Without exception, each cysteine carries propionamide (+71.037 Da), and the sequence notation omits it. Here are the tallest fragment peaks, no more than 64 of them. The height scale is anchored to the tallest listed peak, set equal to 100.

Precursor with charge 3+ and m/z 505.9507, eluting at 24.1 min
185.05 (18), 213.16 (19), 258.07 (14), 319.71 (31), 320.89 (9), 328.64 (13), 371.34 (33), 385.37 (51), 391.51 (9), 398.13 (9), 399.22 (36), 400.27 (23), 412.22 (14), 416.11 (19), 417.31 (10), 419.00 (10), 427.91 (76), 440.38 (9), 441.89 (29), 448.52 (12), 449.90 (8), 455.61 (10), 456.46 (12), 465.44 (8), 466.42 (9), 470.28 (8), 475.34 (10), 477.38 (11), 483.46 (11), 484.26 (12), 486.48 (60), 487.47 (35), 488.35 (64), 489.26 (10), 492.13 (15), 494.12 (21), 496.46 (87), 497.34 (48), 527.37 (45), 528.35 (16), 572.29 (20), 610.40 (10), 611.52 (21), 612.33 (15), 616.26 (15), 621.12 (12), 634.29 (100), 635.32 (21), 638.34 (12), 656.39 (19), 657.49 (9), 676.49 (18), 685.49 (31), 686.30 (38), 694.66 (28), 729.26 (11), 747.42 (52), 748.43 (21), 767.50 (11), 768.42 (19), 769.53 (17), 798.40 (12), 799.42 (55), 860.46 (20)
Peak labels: 634.29 y5, 747.42 y6 +L, 860.46 y7 +L, 399.22 b3 +RIE, 527.37 b4 +K, 656.39 b5 +E, 328.64 b5(2+), 385.37 b6(2+) +L, 441.89 b7(2+) +L, 621.12 b10(2+) +ETQ, 685.49 b11(2+) +E, 616.26 y5-H2O, 638.34 b5-H2O, 676.49 b11-H2O(2+), 528.35 b4 iso1, 635.32 y5 iso1, 657.49 b5 iso1, 748.43 y6 iso1
Suggested sequence: RIEKELLETQEK
Assignment confidence: confident
Competing matches: none close
Chemical formula: C65H114N18O23
Calculated mass: 1514.8304 Da
Explained intensity: 34%
Observed mass: 1514.830 Da
Order not fixed by the main ion series: R1-E3, E8-Q10

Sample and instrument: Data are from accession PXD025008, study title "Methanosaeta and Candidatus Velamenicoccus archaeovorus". Sample details: run type: fraction series; organism: Methanosaeta and Candidatus Velamenicoccus archaeovorus (enrichment culture); material: cells; medium: methanogenic medium with limonene as carbon source; extract: 10 000 S pellet (10kS cells); fraction: gel slice 02. Protein cleavage by trypsin. Tandem mass spectra were obtained on LTQ Orbitrap Velos by means of CID fragmentation. MS2 resolution: low (0.5 m/z tolerance).